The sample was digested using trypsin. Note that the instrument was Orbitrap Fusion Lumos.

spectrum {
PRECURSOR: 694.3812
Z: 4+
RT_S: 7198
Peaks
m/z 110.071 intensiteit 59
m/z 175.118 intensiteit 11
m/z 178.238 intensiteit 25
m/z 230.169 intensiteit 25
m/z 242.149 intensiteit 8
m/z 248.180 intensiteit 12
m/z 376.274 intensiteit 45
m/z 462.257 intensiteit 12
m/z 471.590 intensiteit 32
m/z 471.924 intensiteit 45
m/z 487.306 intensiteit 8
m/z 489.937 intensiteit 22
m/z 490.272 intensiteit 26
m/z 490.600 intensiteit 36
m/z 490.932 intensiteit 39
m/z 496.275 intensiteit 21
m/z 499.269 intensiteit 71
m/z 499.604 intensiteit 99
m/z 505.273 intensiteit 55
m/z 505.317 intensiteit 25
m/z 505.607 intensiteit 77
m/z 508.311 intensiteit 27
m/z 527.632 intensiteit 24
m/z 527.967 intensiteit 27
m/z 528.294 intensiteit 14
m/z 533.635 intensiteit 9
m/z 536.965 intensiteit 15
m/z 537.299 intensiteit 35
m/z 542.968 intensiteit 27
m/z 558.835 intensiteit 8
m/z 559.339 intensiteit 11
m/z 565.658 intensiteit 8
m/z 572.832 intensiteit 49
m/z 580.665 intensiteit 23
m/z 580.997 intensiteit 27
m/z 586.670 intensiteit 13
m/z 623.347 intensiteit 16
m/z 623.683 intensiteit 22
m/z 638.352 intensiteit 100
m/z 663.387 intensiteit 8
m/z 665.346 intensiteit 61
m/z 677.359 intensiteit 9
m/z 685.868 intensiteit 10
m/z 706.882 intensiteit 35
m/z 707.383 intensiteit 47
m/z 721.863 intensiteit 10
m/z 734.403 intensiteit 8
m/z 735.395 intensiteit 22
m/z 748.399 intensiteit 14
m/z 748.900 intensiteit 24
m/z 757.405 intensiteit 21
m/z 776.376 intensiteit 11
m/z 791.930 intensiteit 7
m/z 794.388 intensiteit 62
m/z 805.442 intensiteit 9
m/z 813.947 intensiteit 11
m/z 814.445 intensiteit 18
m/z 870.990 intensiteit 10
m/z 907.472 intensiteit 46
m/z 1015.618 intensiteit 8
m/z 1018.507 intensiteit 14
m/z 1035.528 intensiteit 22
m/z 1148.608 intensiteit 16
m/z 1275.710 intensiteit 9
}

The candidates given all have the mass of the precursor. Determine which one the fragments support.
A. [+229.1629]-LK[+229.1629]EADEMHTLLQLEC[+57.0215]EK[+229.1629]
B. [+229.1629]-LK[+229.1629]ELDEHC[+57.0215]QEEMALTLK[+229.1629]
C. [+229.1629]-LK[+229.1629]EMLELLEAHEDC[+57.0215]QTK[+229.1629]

Candidate A, [+229.1629]-LK[+229.1629]EADEMHTLLQLEC[+57.0215]EK[+229.1629].

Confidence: secure
Ions assigned: 110.071 (imm H) | 230.169 (intact tag) | 242.149 (int. LQ) | 376.274 (y1) | 471.590 (b8^3) | 471.924 (b8^3 13C) | 487.306 (y2-H2O) | 505.273 (b9^3) | 505.317 (y2) | 505.607 (b9^3 13C) | 508.311 (b5^2) | 542.968 (b10^3) | 572.832 (b6^2) | 580.665 (b11^3) | 580.997 (b11^3 13C) | 623.347 (b12^3) | 623.683 (b12^3 13C) | 638.352 (b7^2) | 665.346 (y3) | 706.882 (b8^2) | 707.383 (b8^2 13C) | 748.399 (b9-H2O^2) | 748.900 (b9-H2O^2 13C) | 757.405 (b9^2) | 776.376 (y4-H2O) | 794.388 (y4) | 805.442 (b10-NH3^2) | 813.947 (b10^2) | 814.445 (b10^2 13C) | 907.472 (y5) | 1015.618 (b5) | 1018.507 (y6-NH3) | 1035.528 (y6) | 1148.608 (y7)